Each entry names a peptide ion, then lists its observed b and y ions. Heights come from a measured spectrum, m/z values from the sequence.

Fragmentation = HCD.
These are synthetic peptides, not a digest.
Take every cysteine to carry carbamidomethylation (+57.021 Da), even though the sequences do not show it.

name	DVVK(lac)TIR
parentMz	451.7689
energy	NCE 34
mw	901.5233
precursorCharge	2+
mz  INTENSITY  Annotation
175.119  37  y1
215.103  27  b2
288.203  9  y2
295.187  3  y4^2+
314.171  1  b3
344.721  10  y5^2+
389.251  36  y3
589.367  77  y4
688.435  100  y5
//

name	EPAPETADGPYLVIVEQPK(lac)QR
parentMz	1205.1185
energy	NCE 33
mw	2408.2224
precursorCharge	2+
mz  INTENSITY  Annotation
175.119  14  y1
227.103  46  b2
298.140  16  b3
303.178  6  y2
395.193  7  b4
503.294  3  y3
600.346  78  y4
696.320  4  b7
728.405  39  y5
811.347  5  b8
857.448  55  y6
857.462  55  y14^2+
956.516  74  y7
1056.552  12  y18^2+
1069.600  100  y8
1168.668  69  y9
1281.753  32  y10
1444.816  6  y11
1541.869  45  y12
1598.890  78  y13
1713.917  33  y14
1784.954  16  y15
1886.002  7  y16
//

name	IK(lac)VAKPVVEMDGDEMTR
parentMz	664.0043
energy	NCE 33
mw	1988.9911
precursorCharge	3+
mz  INTENSITY  Annotation
175.119  20  y1
276.167  7  y2
314.207  80  b2
355.234  5  b6^2+
404.768  9  b7^2+
407.207  18  y3
413.276  31  b3
454.302  5  b8^2+
477.686  2  y8^2+
484.313  15  b4
518.824  5  b9^2+
536.250  25  y4
612.408  5  b5
641.857  1  b11^2+
651.277  14  y5
689.802  19  y12^2+
708.298  97  y6
709.461  4  b6
753.850  15  y13^2+
789.369  5  y14^2+
808.529  14  b7
823.325  100  y7
838.903  10  y15^2+
907.598  9  b8
938.961  15  y16^2+
954.366  74  y8
1036.640  14  b9
1083.408  67  y9
1182.477  41  y10
1281.545  9  y11
1378.598  88  y12
1506.693  1  y13
1577.730  2  y14
//

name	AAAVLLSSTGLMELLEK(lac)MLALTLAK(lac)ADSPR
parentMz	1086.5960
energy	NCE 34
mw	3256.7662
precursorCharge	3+
mz  INTENSITY  Annotation
143.081  4  b2
175.119  75  y1
214.119  14  b3
426.271  5  b5
474.231  58  y4
545.268  15  y5
816.421  66  y7
929.505  84  y8
1030.553  39  y9
1137.608  8  y19^2+
1143.637  100  y10
1214.674  39  y11
1327.758  38  y12
1470.824  39  b15
//

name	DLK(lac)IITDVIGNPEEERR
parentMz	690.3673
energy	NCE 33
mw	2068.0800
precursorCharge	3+
mz  INTENSITY  Annotation
175.119  24  y1
229.118  22  b2
331.220  9  y2
408.204  2  y6^2+
429.234  55  b3
460.263  2  y3
493.736  5  y8^2+
542.318  7  b4
589.305  3  y4
599.812  38  y10^2+
657.326  10  y11^2+
707.850  44  y12^2+
718.348  3  y5
764.392  100  y13^2+
815.401  5  y6
820.934  97  y14^2+
920.992  36  y15^2+
986.465  7  y8
1099.549  3  y9
//